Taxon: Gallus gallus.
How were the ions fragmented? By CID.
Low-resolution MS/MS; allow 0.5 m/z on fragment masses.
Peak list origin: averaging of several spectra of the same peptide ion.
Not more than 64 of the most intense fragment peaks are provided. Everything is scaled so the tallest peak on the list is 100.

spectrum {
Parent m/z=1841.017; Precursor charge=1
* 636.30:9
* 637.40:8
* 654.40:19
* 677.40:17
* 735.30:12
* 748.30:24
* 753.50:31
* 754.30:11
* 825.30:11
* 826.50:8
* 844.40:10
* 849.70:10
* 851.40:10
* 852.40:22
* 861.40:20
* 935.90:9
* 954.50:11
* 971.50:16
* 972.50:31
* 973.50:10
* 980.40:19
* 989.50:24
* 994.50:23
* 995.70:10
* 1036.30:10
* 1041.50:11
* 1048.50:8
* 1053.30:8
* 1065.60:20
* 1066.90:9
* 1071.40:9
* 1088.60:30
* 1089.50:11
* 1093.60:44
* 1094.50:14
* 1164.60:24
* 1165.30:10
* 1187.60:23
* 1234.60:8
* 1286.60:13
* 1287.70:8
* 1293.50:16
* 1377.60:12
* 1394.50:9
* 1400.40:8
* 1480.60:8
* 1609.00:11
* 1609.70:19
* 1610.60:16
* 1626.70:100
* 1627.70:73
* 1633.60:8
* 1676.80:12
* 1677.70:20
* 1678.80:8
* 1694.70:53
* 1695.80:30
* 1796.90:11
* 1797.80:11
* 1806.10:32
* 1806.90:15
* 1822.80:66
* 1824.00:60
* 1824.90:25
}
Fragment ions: 677.40 (y5), 748.30 (y6 +A), 861.40 (y7 +L), 989.50 (y8 +Q), 1088.60 (y9 +V), 1187.60 (y10 +V), 1286.60 (y11 +V), 1626.70 (y14 +VQL), 654.40 (b6), 753.50 (b7 +V), 852.40 (b8 +V), 980.40 (b9 +Q), 1093.60 (b10 +L), 1164.60 (b11 +A), 1293.50 (b12 +E), 1694.70 (b15 +TNW), 844.40 (y7-NH3), 971.50 (y8-H2O), 972.50 (y8-NH3), 1609.00 (y14-H2O), 1676.80 (b15-H2O), 1065.60 (a10), 1480.60 (a14), 1822.80 (parent-H2O), 973.50 (y8-NH3 iso1), 1089.50 (y9 iso1), 1094.50 (b10 iso1), 1287.70 (y11 iso1), 1627.70 (y14 iso1), 1695.80 (b15 iso1)
Proposed peptide: VDVQLVVVQLAETNWK
Match confidence: 99%
Other contenders: none
Chemical formula: C84H137N21O25 | Share of listed intensity explained: 63% | Bond coverage: 10 of 15 | Source protein: Vitellogenin-1 (VTG1, P87498) | Protein positions: 1471-1486